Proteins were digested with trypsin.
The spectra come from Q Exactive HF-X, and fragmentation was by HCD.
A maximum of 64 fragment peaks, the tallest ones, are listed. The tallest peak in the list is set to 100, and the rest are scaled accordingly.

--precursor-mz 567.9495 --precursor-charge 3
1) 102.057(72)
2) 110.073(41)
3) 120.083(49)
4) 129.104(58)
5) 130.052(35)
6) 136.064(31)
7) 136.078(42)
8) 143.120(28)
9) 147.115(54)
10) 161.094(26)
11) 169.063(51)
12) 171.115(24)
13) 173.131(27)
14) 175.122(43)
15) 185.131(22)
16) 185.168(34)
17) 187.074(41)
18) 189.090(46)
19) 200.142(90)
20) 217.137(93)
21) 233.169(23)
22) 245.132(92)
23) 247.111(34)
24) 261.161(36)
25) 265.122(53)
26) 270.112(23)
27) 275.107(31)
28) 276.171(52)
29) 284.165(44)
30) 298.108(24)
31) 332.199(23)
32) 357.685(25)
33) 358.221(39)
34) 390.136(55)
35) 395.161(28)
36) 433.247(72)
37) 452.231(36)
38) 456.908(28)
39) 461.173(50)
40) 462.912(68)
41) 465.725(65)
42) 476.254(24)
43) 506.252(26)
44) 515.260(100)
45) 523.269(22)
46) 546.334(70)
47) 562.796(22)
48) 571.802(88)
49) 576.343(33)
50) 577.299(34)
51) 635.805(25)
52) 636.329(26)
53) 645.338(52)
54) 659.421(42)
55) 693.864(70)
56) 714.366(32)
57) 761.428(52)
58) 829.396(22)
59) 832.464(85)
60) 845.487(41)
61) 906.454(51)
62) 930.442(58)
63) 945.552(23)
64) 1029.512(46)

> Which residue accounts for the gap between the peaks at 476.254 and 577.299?
The residue matching the gap of 101.045 is threonine (T), residue mass 101.048.

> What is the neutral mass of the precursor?
The value is 1700.827 Da, the product of (m/z − 1.00728) and 3.

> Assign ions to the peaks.
  175.122 y1
  276.171 y2
  476.254 y4
  577.299 y5
  714.366 y6
  357.685 y6++
  829.396 y7
  930.442 y8
  465.725 y8++
  1029.512 y9
  515.260 y9++
  571.802 y10++
  645.338 y11++
  693.864 y12++
  462.912 y12+++
  187.074 b2
  506.252 y9-H2O++
  562.796 y10-H2O++
  636.329 y11-H2O++
  169.063 b2-H2O
  298.108 b3-H2O
  395.161 b4-H2O
  102.057 a1
  358.221 PFI internal
  110.073 imm(H)
  120.083 imm(F)

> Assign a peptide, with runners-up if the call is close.
EGEPFIVTDHTAETR
Estimated probability: 99%
Other contenders: none close
Probable second peptide in the scan: TSIANAIAGSTK, 2+, precursor 567.32. Ions: y1 147.115, b2 189.090, y6 576.343, y8 761.428, y9 832.464, y10 945.552